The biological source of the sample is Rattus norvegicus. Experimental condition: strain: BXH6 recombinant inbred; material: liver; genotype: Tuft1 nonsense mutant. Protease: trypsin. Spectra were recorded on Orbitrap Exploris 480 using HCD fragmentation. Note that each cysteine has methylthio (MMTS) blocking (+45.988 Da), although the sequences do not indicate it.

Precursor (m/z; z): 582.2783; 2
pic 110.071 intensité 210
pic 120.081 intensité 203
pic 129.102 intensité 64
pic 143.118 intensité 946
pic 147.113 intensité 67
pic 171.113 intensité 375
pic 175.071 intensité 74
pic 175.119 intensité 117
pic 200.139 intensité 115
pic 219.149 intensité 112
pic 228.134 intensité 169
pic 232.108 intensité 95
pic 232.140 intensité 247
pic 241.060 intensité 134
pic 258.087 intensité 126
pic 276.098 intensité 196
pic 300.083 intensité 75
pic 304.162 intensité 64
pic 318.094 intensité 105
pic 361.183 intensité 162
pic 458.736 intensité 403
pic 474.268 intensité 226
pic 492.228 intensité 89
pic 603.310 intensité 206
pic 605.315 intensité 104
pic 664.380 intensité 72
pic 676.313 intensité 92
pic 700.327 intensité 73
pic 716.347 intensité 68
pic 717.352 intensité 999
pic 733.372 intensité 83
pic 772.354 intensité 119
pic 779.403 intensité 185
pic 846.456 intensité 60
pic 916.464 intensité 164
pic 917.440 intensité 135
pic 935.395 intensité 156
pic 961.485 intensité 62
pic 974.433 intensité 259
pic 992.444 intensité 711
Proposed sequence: DSDLQLSEEK - 90%
Mods: none
Molecular formula: C47H78N12O22
Calculated monoisotopic mass: 1162.5354 Da
Mass error: +5.7 ppm
Intensity explained: 11%
Source protein: Protein phosphatase 4, regulatory subunit 2 (Ppp4r2, D4A8H5)
Residues: 201-210
Protein's organism: Rattus norvegicus
Ions assigned:
m/z 129.102: y1-H2O
m/z 147.113: y1
m/z 175.071: a2
m/z 300.083: b3-H2O
m/z 318.094: b3
m/z 492.228: y4
m/z 605.315: y5
m/z 716.347: y6-NH3
m/z 733.372: y6
m/z 846.456: y7
m/z 961.485: y8